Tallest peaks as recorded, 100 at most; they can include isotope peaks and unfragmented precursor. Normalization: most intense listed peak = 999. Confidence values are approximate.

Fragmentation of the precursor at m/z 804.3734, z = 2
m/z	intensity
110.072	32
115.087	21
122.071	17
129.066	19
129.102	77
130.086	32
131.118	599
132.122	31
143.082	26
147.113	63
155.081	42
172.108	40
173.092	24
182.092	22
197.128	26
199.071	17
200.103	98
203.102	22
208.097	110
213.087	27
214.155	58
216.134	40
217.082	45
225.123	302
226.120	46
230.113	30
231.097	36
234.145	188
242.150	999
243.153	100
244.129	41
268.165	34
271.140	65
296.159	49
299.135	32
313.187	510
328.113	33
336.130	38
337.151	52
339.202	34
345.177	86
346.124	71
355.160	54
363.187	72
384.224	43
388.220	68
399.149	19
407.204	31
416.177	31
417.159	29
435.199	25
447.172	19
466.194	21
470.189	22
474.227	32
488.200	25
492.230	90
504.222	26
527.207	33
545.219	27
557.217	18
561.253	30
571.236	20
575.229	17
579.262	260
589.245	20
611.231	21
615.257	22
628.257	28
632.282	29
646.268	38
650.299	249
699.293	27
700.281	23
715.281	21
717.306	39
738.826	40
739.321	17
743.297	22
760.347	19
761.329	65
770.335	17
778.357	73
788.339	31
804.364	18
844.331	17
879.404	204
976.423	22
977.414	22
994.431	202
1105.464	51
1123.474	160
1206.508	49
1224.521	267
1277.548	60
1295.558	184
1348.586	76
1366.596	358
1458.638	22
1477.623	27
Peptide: LQAATEDTQASEESK (0.99)
PTMs: none | Calculated mass: 1606.7322 Da | Explained intensity: 76% | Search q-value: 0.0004 | Neutral mass: 1606.732 Da | Order not shown by the fragments: L1-Q2
Explained peaks: 242.150 b(2), 313.187 b(3), 1366.596 y(13), 225.123 b(2)-NH3, 1224.521 y(11), 579.262 y(5), 650.299 y(6), 879.404 y(8), 994.431 y(9), 234.145 y(2), 1295.558 y(12), 1123.474 y(10), 243.153 b(2) 13C, 200.103 internal QA, 492.230 y(4), 345.177 y(3)-H2O, 129.102 y(1)-H2O, 1348.586 y(13)-H2O, 778.357 y(7), 363.187 y(3), 346.124 internal TED, 271.140 internal QAA, 761.329 y(7)-NH3, 147.113 y(1), 1277.548 y(12)-H2O, 214.155 a(2), 1105.464 y(10)-H2O, 296.159 b(3)-NH3, 1206.508 y(11)-H2O, 226.120 internal AAT-H2O, 217.082 internal DT, 384.224 b(4), 155.081 internal AT-H2O, 244.129 internal AAT, 738.826 y(14)-H2O++, 216.134 y(2)-H2O, 172.108 internal QA-CO, 231.097 internal TE, 328.113 internal TED-H2O, 130.086 y(1)-NH3, 416.177 internal DTQA, 561.253 y(5)-H2O, 230.113 internal TQ, 632.282 y(6)-H2O, 417.159 internal ATED, 1477.623 y(14)-NH3, 213.087 internal TE-H2O, 143.082 internal AA, 173.092 internal AT, 976.423 y(9)-H2O, 203.102 internal TE-CO, 977.414 y(9)-NH3, 115.087 internal AA-CO, 760.347 y(7)-H2O, 447.172 internal TEDT, 199.071 internal DT-H2O, 739.321 y(14)-H2O++ 13C

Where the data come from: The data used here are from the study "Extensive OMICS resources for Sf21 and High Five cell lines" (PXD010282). The study's record names Spodoptera frugiperda and Trichoplusia ni. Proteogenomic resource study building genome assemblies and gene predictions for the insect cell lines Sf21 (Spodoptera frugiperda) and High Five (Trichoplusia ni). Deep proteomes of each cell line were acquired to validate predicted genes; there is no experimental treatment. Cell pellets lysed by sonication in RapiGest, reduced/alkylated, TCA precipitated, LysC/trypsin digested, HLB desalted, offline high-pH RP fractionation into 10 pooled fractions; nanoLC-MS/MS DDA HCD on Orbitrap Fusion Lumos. Sample details: strain: Sf21; material: cells; extract: tryptic peptides, high pH reversed-phase prefractionated; method: MaxQuant Andromeda peak list, HCD FTMS. The peptides result from digestion with trypsin. Note that fragments of known charge are reported as if singly charged.